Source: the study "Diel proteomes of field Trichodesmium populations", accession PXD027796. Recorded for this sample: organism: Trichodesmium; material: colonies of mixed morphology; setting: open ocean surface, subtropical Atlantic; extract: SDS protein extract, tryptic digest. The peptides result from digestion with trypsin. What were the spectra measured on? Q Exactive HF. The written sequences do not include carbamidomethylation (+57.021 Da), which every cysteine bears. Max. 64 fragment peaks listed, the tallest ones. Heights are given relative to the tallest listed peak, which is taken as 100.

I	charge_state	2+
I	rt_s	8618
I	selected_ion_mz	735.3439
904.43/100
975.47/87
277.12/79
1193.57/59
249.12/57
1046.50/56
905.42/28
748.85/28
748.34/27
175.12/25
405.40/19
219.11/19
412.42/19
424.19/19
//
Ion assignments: 175.12 is y1, 748.34 is y6, 904.43 is y8, 975.47 is y9, 1046.50 is y10, 1193.57 is y11, 277.12 is b2, 424.19 is b3, 249.12 is a2, 219.11 is FA internal
First choice: FEFAAGVNACLDR
Estimated probability: 99%
Modified residues: only the fixed ones; Molecular formula: C64H96N18O20S; Theoretical neutral mass: 1468.6769 Da; Backbone bonds with an ion: 6 of 12; Order not shown by the fragments: F1-E2, G6-V7, N8-D12